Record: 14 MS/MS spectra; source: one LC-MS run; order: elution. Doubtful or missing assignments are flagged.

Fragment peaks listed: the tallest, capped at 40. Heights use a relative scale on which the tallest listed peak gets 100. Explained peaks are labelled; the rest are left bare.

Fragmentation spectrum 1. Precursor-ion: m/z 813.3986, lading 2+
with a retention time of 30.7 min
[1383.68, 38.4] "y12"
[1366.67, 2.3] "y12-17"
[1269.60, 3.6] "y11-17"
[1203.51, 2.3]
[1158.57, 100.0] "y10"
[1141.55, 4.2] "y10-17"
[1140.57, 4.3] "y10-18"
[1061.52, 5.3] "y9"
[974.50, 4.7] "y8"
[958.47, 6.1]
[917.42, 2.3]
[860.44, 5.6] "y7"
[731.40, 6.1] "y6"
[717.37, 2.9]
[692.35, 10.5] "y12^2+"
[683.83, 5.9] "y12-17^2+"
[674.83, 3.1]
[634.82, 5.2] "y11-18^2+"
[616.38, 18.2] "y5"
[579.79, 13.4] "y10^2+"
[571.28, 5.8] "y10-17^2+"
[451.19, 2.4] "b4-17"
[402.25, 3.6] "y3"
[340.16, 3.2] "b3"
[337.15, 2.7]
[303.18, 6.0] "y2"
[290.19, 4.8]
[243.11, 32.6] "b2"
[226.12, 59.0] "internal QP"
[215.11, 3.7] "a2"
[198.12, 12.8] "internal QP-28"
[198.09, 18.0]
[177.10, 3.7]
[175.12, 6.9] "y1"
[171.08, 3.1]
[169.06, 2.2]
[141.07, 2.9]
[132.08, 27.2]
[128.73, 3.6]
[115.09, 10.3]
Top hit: [+57.0215]-GQPQPSNEDTLVQR
Conf.: 65%

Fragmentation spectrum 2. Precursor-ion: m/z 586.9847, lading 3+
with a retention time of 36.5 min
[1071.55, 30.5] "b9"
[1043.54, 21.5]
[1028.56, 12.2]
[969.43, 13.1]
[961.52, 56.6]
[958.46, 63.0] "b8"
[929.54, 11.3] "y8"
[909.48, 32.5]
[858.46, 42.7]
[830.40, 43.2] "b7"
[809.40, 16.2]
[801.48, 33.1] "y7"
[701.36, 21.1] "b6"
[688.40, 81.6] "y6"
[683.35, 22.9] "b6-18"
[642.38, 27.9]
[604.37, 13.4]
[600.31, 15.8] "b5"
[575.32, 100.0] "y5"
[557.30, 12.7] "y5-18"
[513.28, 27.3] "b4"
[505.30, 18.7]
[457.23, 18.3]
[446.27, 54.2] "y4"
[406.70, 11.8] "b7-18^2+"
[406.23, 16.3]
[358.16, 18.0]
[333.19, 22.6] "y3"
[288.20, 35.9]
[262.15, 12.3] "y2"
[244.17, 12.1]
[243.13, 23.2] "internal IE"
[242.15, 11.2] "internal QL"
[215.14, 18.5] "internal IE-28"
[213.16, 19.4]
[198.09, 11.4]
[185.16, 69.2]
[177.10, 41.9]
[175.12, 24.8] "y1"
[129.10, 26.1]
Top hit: [+57.0215]-ARVESTEQLIEIASR
Conf.: 65%

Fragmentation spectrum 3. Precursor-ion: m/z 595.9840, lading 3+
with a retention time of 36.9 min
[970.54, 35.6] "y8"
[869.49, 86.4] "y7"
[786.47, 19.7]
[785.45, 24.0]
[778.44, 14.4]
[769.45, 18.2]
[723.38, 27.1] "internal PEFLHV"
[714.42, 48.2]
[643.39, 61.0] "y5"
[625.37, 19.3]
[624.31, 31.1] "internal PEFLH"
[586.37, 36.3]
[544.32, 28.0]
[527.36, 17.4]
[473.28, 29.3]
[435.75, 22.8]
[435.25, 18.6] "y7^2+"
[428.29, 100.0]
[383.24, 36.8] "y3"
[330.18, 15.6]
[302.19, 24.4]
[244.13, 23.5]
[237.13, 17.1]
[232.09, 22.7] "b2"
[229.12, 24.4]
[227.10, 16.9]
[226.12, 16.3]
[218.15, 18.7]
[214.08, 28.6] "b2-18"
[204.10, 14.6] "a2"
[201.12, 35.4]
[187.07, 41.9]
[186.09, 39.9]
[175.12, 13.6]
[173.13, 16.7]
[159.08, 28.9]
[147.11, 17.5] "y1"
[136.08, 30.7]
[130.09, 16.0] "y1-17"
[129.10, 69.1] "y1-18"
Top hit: [+57.0215]-SSLDLDKTPEFLHVK
Conf.: 40%

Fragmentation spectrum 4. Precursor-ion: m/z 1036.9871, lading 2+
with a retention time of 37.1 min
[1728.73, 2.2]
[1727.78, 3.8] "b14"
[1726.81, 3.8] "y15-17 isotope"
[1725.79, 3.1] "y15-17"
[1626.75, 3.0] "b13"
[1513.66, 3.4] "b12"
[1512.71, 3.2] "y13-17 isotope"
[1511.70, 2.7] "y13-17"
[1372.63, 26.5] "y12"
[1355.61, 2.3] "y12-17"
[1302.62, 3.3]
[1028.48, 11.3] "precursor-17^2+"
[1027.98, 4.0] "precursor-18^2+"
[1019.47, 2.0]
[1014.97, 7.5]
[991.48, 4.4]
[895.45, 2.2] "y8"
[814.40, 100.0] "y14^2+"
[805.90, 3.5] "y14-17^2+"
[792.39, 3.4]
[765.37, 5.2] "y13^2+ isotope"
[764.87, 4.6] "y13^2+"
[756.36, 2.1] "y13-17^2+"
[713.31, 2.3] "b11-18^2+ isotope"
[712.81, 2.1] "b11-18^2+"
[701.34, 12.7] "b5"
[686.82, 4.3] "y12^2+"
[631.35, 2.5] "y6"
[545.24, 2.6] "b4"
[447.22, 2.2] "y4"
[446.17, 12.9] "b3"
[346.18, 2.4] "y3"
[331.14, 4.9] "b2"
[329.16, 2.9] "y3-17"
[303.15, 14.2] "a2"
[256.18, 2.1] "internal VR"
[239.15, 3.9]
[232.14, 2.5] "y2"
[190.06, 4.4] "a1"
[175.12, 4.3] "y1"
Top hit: [+57.0215]-C[+57.0215]IDVRPGYC[+57.0215]YTALTNGR
Conf.: 75%

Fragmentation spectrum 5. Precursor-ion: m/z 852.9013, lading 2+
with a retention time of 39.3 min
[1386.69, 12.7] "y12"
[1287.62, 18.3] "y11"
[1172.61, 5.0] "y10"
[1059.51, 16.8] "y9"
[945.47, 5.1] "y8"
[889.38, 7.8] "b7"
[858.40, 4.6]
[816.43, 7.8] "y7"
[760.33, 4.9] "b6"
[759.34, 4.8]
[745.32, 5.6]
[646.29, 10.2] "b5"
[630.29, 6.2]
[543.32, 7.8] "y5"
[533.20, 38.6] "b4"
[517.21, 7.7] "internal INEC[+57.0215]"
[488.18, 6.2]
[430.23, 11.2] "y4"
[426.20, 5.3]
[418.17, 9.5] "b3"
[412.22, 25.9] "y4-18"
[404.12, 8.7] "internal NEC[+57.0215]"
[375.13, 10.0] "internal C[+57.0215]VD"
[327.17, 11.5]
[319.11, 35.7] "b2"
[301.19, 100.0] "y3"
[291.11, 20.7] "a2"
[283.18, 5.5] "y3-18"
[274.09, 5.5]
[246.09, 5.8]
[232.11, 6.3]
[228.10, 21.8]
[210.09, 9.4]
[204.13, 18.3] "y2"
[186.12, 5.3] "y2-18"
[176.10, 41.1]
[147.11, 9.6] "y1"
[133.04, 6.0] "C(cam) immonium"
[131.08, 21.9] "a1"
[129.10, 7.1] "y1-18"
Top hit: [+57.0215]-TC[+57.0215]VDINEC[+57.0215]LLEPGK
Conf.: 90%
Molecular formula: C70H117N19O26S2 | Order not shown by the fragments: T1-C2, C8-L9

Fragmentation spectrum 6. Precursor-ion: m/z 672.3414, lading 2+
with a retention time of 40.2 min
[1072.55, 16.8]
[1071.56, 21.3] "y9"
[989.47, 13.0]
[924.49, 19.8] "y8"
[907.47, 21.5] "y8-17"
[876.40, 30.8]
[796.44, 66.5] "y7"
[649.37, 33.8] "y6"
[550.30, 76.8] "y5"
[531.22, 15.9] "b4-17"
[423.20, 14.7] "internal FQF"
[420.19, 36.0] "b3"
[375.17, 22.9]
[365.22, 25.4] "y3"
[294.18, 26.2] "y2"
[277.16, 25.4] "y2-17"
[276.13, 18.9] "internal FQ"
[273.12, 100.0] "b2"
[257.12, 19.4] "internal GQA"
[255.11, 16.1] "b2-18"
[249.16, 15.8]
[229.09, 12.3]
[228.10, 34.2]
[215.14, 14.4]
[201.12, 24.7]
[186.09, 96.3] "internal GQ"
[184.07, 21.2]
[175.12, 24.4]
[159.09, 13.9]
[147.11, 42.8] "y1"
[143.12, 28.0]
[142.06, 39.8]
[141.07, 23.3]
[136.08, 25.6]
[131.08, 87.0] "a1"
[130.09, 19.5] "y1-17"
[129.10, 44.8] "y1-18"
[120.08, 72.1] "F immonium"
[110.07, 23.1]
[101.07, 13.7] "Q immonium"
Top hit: [+57.0215]-TNFQFVGQAFK
Conf.: 75%

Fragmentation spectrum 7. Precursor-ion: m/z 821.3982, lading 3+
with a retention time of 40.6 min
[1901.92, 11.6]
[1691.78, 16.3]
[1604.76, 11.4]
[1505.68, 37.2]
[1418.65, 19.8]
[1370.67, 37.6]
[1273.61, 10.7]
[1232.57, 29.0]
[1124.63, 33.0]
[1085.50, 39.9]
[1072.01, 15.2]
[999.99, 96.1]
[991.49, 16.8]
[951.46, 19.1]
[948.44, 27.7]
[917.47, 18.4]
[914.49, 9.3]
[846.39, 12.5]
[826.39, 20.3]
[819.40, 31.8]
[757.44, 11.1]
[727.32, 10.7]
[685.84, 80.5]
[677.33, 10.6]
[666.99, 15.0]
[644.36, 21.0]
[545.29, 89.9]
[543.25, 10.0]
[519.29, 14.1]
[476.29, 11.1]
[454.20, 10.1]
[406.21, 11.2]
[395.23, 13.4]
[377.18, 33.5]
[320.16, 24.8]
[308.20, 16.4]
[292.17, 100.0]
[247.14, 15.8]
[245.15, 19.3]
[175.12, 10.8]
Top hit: no confident match

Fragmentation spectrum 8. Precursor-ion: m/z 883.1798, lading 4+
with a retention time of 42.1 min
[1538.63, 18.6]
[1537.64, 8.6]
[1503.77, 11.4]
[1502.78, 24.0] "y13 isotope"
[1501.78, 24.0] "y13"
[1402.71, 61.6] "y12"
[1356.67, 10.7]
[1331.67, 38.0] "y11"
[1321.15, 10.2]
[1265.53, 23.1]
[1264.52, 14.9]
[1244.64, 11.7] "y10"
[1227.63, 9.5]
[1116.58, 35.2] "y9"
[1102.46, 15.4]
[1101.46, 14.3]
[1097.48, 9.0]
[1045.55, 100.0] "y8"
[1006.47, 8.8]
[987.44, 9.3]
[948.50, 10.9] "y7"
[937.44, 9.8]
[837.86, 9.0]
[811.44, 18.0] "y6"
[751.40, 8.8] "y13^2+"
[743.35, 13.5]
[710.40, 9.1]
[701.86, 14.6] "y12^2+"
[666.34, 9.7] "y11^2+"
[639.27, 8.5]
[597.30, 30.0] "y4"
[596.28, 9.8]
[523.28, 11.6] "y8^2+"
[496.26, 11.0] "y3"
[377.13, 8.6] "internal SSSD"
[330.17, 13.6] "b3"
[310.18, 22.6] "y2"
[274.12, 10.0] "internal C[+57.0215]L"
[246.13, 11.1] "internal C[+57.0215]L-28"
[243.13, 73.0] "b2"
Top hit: IESSSDSLAN[+0.9840]GHTLDLNC[+57.0215]LVASQAPHTITWYK
Conf.: 70%
Also possible: IESSSDSLANGHTLDLN[+0.9840]C[+57.0215]LVASQAPHTITWYK 15%
These differ only in where the modification sits.

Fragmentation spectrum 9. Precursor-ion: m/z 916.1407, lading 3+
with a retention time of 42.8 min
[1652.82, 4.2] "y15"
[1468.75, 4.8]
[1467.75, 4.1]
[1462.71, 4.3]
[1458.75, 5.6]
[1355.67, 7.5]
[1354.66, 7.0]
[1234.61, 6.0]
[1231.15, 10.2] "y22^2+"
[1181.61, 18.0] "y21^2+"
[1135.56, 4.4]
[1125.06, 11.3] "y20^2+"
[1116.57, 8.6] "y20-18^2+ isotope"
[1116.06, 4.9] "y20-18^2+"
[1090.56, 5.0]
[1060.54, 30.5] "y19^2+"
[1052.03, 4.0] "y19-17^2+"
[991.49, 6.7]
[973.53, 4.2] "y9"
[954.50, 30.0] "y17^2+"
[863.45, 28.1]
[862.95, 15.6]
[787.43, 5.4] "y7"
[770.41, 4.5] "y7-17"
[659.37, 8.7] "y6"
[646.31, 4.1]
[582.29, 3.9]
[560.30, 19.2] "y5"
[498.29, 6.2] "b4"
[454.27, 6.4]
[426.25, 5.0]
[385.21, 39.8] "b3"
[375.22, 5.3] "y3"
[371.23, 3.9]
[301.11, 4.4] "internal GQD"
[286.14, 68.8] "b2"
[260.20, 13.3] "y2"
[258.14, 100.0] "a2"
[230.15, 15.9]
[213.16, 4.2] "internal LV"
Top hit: [+57.0215]-DLVIEPDVRPGFNTYSVQVGQDLK
Conf.: 70%

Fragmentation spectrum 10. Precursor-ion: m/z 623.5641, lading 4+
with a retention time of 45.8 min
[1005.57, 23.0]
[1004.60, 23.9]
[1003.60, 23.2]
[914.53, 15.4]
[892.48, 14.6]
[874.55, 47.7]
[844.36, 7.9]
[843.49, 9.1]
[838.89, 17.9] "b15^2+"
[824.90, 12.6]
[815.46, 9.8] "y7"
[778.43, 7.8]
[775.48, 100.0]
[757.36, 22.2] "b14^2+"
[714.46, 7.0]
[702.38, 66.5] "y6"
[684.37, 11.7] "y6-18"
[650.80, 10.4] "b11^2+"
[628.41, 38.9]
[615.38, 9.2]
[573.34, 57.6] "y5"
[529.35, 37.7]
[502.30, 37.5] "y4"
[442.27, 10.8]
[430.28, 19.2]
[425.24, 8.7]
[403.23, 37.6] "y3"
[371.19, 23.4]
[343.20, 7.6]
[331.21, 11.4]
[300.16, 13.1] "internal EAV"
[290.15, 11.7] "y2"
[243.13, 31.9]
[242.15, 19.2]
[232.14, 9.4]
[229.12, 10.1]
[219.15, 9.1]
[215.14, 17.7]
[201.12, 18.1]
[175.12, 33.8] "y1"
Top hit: APNDFKLHDFN[+0.9840]VGGYIEAVLDR
Conf.: 50%
Also possible: APN[+0.9840]DFKLHDFNVGGYIEAVLDR 35%
These differ only in where the modification sits.

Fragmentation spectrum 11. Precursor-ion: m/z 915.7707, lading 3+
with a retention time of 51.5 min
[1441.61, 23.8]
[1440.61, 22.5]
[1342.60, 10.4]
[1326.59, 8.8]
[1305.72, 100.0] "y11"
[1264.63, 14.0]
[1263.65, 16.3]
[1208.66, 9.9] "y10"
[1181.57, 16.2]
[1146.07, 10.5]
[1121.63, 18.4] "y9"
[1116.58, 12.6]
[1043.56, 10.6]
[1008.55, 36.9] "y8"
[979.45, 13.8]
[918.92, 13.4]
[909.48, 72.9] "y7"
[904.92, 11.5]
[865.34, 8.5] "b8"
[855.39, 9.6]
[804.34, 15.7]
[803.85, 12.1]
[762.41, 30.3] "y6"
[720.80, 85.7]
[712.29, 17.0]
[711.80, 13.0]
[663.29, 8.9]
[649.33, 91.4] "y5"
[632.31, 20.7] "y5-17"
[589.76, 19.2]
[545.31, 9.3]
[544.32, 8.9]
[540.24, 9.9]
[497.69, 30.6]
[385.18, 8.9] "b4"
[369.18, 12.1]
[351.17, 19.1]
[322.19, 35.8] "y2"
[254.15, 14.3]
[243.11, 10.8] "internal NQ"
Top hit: AANQAELEEIAFDPSLVFIPTEFR + a calcium ion in place of two protons (+37.947 Da) (site open)
Conf.: 40%

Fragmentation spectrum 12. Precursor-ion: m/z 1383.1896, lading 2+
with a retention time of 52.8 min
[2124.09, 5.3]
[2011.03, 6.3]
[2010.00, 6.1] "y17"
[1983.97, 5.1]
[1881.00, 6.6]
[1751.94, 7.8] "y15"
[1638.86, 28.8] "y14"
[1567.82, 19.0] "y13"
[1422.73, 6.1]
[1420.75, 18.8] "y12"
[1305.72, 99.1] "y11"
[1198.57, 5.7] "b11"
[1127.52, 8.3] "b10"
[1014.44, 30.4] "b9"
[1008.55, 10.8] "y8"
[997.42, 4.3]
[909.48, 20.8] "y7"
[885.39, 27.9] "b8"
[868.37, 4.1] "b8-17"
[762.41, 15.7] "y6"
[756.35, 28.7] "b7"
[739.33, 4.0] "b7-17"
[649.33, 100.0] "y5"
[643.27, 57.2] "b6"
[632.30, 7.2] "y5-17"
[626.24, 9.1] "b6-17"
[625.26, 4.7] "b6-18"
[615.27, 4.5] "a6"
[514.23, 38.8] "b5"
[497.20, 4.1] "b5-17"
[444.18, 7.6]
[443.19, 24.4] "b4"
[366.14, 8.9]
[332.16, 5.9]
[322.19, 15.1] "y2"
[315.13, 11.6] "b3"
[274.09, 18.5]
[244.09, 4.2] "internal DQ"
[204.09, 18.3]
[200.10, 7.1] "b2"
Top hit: [+57.0215]-AADQAELEEIAFDPSLVFIPTEFR
Conf.: 75%

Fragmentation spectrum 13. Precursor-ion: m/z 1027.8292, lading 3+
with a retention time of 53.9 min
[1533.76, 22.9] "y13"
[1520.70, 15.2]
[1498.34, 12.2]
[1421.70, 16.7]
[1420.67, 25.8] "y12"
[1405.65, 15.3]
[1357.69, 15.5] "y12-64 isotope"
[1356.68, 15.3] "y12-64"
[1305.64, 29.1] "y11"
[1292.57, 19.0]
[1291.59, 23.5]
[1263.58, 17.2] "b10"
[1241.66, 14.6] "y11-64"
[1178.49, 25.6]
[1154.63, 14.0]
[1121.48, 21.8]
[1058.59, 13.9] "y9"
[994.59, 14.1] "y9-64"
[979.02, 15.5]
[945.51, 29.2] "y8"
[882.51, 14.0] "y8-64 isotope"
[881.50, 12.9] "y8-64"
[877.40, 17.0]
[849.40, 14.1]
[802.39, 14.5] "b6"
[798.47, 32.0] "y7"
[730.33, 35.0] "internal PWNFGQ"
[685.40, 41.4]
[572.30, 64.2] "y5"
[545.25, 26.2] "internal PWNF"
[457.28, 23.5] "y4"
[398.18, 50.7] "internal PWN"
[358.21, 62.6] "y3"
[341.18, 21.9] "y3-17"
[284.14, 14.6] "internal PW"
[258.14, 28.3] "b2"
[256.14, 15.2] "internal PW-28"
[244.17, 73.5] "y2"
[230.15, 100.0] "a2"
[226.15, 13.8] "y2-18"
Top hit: [+57.0215]-SIPWNFGQFEDGILDSC[+57.0215]LM[+15.9949]LLDVNPK
Conf.: 65%

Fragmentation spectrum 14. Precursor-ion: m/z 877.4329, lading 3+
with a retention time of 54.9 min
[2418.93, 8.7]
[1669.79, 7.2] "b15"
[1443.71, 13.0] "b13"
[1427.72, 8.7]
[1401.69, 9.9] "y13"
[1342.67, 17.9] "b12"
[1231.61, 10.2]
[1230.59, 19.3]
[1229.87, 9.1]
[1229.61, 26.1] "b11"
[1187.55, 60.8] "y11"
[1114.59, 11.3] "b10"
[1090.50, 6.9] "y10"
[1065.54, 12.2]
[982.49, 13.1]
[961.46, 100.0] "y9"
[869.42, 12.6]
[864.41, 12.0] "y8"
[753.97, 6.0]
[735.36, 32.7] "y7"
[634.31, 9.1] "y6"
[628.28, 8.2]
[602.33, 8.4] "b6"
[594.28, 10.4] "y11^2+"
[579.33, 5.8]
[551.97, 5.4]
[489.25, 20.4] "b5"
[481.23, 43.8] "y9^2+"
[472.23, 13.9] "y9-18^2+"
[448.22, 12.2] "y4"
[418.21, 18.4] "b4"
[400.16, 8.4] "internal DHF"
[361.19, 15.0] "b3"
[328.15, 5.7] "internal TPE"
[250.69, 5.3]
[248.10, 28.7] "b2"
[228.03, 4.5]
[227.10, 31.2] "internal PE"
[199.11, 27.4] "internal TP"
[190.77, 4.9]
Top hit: [+43.0058]-GFLGALLDHFDITPEPETSVTGDR
Conf.: 90%
Molecular formula: C116H176N30O40 | Order not shown by the fragments: G1-F2, L7-F10, S19-V20, T21-R24

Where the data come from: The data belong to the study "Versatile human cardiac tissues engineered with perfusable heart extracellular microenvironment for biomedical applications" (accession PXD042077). The analysed material came from Sus scrofa domesticus. Conditions of this sample: material: decellularized heart extracellular matrix hydrogel. The protein sample was treated with trypsin for digestion. Instrument: Q Exactive HF (fragmentation by HCD).